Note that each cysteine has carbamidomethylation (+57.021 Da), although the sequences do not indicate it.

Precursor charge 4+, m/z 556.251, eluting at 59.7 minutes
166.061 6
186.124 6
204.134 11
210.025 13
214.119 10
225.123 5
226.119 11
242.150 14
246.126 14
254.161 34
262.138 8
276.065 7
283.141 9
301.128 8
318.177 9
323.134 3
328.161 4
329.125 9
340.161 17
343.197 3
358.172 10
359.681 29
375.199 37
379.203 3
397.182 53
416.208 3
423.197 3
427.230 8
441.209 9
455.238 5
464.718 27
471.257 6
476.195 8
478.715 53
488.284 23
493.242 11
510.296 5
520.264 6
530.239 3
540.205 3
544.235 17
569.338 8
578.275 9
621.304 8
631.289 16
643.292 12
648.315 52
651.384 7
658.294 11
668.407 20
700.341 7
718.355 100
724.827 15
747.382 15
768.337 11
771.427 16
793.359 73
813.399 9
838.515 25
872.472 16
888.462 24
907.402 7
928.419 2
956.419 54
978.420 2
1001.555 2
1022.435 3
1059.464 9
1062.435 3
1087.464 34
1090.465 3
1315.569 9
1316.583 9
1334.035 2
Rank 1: RPHETGDYMLDCVCLGNGK - 99%
PTMs: only the fixed ones | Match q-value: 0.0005 | Precursor neutral mass: 2220.975 Da
Matched peaks: 186.124 y2-H2O+, 204.134 y2+, 254.161 b2+, 276.065 int(DC), 318.177 y3+, 358.172 y4-NH3+, 375.199 y4+, 397.182 b7++, 471.257 y5-NH3+, 478.715 b8++, 488.284 y5+, 520.264 b4+, 544.235 b9++, 621.304 b5+, 631.289 y6-NH3+, 648.315 y6+, 658.294 b11++, 747.382 y7+, 793.359 b7+, 907.402 y8+, 956.419 b8+, 1022.435 y9+, 1059.464 a9+, 1087.464 b9+, 1315.569 b11+, 1316.583 b11+ iso1
Another precursor seems to contribute: IKNVNVIGIPQNTMK (3+), giving 379.203 y3+, 493.242 y4+, 569.338 b5+, 668.407 b6+, 718.355 y6+, 838.515 b8+, 888.462 y8+

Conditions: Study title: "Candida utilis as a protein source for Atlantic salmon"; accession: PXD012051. Taxon: Salmo salar. The sample: material: blood plasma. Cleaved with trypsin. The spectra were recorded on Q Exactive.